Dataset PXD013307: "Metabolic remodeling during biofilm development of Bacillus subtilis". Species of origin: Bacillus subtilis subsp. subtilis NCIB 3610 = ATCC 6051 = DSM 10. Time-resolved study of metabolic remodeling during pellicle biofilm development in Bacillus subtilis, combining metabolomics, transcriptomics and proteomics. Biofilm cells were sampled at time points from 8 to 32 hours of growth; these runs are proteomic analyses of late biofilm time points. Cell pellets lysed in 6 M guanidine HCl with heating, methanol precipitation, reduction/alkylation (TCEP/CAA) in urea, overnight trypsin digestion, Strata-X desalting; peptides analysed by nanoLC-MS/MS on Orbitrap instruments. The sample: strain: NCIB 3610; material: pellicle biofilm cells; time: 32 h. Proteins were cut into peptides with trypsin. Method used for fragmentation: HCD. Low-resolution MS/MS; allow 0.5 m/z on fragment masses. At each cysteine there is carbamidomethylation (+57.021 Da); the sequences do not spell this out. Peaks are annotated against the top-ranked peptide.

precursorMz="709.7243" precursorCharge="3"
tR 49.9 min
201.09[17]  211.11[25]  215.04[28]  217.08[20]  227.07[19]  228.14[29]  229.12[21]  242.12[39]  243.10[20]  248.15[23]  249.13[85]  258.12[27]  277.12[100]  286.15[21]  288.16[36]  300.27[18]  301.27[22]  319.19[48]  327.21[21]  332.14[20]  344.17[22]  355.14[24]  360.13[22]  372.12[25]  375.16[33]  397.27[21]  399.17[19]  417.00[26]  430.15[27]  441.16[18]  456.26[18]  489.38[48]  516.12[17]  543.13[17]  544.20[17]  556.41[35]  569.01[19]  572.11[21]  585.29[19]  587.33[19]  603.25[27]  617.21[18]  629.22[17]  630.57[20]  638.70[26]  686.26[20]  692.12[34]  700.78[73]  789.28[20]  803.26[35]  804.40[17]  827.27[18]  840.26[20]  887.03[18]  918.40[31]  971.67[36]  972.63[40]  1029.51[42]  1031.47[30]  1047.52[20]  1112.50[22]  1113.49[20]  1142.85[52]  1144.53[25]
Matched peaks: 789.28 y7 | 918.40 y8 +E | 1031.47 y9 +L | 1144.53 y10 +L | 629.22 y11++ +L | 887.03 y16++ | 971.67 y18++ +GI | 242.12 b3 +ALG | 355.14 b4 +I | 585.29 b6 +DD | 258.12 y2-NH3 | 327.21 a4 | 686.26 y19+++ or a7
Top candidate: ALGIDDEGVLLLETNEGIKK
Estimated confidence: near certain, 99%
Other contenders: none in contention
PTMs: none
Elemental formula: C93H159N23O33
Calculated monoisotopic mass: 2126.1471 Da
Precursor mass error: +1.9 ppm
Bond coverage: 9 of 19
Source protein: Bifunctional ligase/repressor BirA (birA, P0CI75)
Position in protein: 297-316